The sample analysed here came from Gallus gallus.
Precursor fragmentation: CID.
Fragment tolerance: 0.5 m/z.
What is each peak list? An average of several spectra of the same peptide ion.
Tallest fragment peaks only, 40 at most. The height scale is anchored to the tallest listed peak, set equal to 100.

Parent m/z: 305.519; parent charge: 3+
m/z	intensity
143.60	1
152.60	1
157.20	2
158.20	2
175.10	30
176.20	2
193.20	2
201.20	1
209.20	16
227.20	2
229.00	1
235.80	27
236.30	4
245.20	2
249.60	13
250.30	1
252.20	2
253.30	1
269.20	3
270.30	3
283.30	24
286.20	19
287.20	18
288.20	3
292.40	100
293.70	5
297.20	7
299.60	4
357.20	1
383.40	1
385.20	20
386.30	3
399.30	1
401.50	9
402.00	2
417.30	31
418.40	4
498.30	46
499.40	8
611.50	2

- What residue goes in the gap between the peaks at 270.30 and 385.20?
  The observed gap, 114.90, agrees with the residue mass of aspartate (D), 115.03.

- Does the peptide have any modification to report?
  No, nothing to report.

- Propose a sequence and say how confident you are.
  IRDLLER (prob. 99%)

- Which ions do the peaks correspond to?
  175.10 is y1; 417.30 is y3; 209.20 is y3(2+); 401.50 is y6(2+); 270.30 is b2; 385.20 is b3; 498.30 is b4; 249.60 is b4(2+); 157.20 is y1-H2O; 286.20 is y2-H2O; 297.20 is b5-H2O(2+); 386.30 is b3 isotope; 418.40 is y3 isotope; 499.40 is b4 isotope

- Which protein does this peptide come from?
  Ovotransferrin (P02789), residues 623 to 629; the same sequence is also encoded elsewhere (other genes: 1).

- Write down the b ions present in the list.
  b2, b3 and b4.

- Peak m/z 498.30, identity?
  m/z 498.30 represents b4, namely the first 4 residues (IRDL), charge 1+.